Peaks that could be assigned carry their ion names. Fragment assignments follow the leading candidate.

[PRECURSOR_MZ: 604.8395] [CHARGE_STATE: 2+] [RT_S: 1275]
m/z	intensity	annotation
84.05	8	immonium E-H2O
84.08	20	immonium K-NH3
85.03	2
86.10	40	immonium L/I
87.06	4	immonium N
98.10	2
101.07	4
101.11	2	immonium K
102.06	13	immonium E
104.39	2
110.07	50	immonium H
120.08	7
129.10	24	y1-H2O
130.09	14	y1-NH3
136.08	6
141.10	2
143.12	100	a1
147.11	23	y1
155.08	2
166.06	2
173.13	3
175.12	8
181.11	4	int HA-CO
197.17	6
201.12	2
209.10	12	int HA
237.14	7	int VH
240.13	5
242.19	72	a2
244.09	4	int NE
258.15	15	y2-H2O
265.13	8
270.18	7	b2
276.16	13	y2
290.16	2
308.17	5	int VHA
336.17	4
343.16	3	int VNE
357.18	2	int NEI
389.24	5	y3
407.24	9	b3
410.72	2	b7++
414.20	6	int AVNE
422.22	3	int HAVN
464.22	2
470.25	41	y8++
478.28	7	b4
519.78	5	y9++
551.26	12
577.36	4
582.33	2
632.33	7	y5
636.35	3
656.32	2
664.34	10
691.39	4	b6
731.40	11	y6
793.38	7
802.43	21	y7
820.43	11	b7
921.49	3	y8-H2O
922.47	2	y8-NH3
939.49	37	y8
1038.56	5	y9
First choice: (cam)-LVHAVNEIEK [likely]
Precursor neutral mass: 1207.664 Da

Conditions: Digestion: trypsin. Spectra from Q Exactive HF.